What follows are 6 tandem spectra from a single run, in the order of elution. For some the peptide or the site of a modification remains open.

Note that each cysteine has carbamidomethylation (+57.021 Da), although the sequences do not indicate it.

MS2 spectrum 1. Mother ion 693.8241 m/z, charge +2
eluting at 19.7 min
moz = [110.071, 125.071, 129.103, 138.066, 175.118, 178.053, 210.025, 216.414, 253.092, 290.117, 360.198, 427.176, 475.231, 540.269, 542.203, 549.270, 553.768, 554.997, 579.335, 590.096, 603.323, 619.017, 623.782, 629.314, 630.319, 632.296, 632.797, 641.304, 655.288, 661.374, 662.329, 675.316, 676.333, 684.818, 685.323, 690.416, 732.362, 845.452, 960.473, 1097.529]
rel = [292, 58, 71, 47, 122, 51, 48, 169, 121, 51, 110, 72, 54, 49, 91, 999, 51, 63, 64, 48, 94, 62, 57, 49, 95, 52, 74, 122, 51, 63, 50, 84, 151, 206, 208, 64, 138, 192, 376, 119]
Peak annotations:
  110.071 imm H
  175.118 y1
  253.092 int. HD
  290.117 b2
  360.198 y3
  427.176 b3
  475.231 y4
  540.269 y9-H2O(2+)
  542.203 b4
  549.270 y9(2+)
  603.323 y5
  641.304 y10-H2O(2+)
  655.288 b5
  684.818 prec-H2O(2+)
  685.323 prec-NH3(2+)
  732.362 y6
  845.452 y7
  960.473 y8
  1097.529 y9
What it could be:
1. SW[Oxidation]HDIEKDNAR (confidence 75%)
2. other (confidence 25%)
Measured neutral mass: 1385.634 Da

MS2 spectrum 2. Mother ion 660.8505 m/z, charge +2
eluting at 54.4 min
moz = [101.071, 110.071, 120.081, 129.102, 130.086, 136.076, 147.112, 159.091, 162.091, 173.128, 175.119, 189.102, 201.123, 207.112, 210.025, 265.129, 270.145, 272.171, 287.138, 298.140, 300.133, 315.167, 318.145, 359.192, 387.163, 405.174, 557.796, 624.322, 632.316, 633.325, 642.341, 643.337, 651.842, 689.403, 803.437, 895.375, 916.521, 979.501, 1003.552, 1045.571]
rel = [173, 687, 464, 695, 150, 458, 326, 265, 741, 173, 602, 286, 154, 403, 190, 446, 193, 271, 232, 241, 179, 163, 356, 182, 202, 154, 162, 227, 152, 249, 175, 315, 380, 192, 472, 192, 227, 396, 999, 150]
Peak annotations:
  101.071 imm Q
  120.081 imm F
  162.091 a1
  173.128 int. SL-CO
  175.119 y1
  201.123 int. SL
  300.133 b2-H2O
  315.167 int. SLN
  318.145 b2
  387.163 b3-H2O
  405.174 b3
  557.796 y10-NH3(2+)
  651.842 prec-H2O(2+)
  803.437 y7
  916.521 y8
  1003.552 y9
What it could be:
1. [Acetyl]-FQSLNAEVSKR (confidence 70%)
2. other (confidence 30%)
Measured neutral mass: 1319.686 Da

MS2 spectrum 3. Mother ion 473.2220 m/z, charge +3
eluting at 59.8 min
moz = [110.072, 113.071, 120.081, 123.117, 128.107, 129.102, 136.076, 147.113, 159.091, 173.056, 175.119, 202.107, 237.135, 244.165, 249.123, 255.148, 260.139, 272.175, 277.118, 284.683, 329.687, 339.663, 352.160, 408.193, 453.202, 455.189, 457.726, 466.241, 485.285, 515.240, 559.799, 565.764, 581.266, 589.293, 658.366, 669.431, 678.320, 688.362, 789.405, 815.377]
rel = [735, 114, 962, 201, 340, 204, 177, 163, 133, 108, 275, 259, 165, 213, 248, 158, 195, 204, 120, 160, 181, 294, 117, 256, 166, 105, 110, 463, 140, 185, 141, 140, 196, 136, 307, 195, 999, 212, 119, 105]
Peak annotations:
  110.072 imm H
  113.071 a1
  120.081 imm F
  136.076 imm Y
  175.119 y1
  237.135 int. VH
  249.123 int. FT
  260.139 a2
  339.663 y6(2+)
  352.160 int. DVH
  408.193 y7(2+)
  457.726 y8(2+)
  466.241 y4
  515.240 y9(2+)
  565.764 y10(2+)
  581.266 y5
  678.320 y6
  815.377 y7
What it could be:
1. [Delta:H(2)C(2)]-NFTDVHPDYGAR (confidence 85%)
2. other (confidence 15%)
Intensity explained: 59%
Protein: Catalase (Cat, P24270)
Protein's organism: Mus musculus
Measured neutral mass: 1416.644 Da

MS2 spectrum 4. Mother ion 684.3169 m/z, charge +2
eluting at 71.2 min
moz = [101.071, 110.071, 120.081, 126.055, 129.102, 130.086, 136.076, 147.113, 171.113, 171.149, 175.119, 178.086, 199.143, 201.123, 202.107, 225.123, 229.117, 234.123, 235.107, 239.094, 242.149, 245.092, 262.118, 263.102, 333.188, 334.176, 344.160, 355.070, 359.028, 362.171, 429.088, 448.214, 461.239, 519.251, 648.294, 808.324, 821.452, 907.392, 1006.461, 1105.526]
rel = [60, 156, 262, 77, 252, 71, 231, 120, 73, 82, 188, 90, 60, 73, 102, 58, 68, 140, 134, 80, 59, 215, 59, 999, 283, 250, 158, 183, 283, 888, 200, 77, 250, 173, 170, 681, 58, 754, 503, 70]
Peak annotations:
  136.076 imm Y
  171.149 int. VV-CO
  175.119 y1
  178.086 a1
  199.143 int. VV
  235.107 a2
  245.092 b2-H2O
  263.102 b2
  333.188 y3
  334.176 a3
  344.160 b3-H2O
  362.171 b3
  448.214 y4
  461.239 b4
  519.251 y5
  648.294 y6
  808.324 y7
  907.392 y8
  1006.461 y9
  1105.526 y10
What it could be:
1. [Acetyl]-YGVVVCEADTGR (confidence 85%)
2. other (confidence 15%)
Intensity explained: 72%
Protein: Mannose-1-phosphate guanylyltransferase catalytic subunit beta (Gmppb, Q8BTZ7)
Protein's organism: Mus musculus
Measured neutral mass: 1366.619 Da

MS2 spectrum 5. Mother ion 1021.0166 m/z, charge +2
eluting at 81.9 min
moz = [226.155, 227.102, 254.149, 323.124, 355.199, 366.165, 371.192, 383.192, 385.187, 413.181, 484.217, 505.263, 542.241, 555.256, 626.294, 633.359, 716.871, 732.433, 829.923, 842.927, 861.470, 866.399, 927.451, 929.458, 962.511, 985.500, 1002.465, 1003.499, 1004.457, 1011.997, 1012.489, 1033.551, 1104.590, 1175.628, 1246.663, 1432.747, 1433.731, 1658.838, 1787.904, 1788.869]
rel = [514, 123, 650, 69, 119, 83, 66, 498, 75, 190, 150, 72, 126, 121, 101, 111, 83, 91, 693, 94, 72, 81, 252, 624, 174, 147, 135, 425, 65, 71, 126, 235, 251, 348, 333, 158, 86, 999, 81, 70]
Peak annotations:
  226.155 a2
  227.102 int. EP
  254.149 b2
  355.199 a3
  366.165 b3-NH3
  383.192 b3
  413.181 int. PEW
  484.217 int. PEWA
  505.263 y4
  555.256 int. PEWAA
  626.294 int. PEWAAA
  633.359 y5
  716.871 y13(2+)
  732.433 y6
  829.923 y15(2+)
  861.470 y7
  866.399 b7
  962.511 y8
  1011.997 prec-H2O(2+)
  1012.489 prec-NH3(2+)
  1033.551 y9
  1104.590 y10
  1175.628 y11
  1246.663 y12
  1432.747 y13
  1658.838 y15
  1787.904 y16
What it could be:
1. [Delta:H(2)C(2)]-NLEPEWAAAATEVKEQTK (confidence 85%)
2. other (confidence 15%)
Intensity explained: 74%
Protein: Protein disulfide-isomerase A6 (Pdia6, Q922R8)
Protein's organism: Mus musculus
Measured neutral mass: 2040.019 Da

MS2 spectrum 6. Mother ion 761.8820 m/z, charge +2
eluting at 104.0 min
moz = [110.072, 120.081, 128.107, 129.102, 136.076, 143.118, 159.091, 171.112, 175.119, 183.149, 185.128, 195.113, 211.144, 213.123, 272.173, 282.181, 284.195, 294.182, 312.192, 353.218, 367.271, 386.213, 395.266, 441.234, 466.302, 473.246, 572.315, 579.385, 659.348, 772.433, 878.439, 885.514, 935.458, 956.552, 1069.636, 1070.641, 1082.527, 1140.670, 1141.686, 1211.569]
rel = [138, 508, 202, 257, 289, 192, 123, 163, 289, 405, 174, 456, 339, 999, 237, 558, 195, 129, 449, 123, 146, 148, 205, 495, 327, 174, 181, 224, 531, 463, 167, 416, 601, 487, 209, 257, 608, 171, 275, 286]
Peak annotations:
  120.081 imm F
  128.107 a1
  175.119 y1
  185.128 a2
  195.113 b2-H2O
  213.123 b2
  284.195 a3
  294.182 b3-H2O
  312.192 b3
  441.234 b4
  878.439 y8
  935.458 y9
  1082.527 y10
  1211.569 y11
What it could be:
1. [Acetyl]-LGVEFGDPASSVFR (confidence 35%)
2. other (confidence 65%)
Measured neutral mass: 1521.749 Da

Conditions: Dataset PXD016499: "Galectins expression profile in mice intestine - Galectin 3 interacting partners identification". The sample was obtained from Mus musculus. Proteolysis was carried out with trypsin. Tandem mass spectra were obtained by HCD.